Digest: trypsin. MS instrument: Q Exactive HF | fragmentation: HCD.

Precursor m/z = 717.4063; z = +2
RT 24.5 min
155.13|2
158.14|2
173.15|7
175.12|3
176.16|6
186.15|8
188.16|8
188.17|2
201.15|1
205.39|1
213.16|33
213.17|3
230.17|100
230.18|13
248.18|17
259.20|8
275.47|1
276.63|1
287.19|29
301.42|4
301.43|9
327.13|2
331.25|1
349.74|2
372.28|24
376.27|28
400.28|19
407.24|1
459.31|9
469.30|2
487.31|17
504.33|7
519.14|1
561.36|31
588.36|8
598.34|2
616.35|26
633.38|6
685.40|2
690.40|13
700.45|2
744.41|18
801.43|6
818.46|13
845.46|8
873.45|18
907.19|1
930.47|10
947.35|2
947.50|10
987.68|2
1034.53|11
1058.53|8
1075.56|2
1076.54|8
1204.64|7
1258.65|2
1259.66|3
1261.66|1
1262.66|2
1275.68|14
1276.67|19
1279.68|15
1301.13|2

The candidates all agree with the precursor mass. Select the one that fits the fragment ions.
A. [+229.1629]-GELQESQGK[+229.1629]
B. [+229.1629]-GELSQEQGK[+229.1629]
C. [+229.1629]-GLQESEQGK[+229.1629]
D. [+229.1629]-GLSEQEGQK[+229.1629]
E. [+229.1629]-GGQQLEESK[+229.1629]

D.

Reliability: 99%
Fragment assignments: intact tag at 230.17 | a(1) at 259.20 | b(1) at 287.19 | a(2) at 372.28 | y(1) at 376.27 | b(2) at 400.28 | a(3) at 459.31 | b(3)-H2O at 469.30 | b(3) at 487.31 | y(2) at 504.33 | y(3) at 561.36 | a(4) at 588.36 | b(4)-H2O at 598.34 | b(4) at 616.35 | y(4) at 690.40 | b(5) at 744.41 | y(5)-NH3 at 801.43 | y(5) at 818.46 | a(6) at 845.46 | b(6) at 873.45 | b(7) at 930.47 | y(6) at 947.50 | y(7) at 1034.53 | b(8) at 1058.53